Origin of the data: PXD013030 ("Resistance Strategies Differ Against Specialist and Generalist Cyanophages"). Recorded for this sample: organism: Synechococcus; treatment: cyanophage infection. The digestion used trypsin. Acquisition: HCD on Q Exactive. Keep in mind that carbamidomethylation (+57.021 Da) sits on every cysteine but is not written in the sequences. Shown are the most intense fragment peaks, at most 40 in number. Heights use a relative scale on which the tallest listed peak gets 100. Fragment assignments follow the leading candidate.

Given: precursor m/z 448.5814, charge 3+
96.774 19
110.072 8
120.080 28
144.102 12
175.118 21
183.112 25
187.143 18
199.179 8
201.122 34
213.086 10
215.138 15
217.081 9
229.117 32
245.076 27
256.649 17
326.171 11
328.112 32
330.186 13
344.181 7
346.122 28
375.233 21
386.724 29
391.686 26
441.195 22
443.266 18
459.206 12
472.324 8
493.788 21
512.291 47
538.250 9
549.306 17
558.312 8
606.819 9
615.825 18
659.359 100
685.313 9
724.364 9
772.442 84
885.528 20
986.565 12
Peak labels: nothing assigned
Candidate sequences: not identified
Measured neutral mass: 1342.722 Da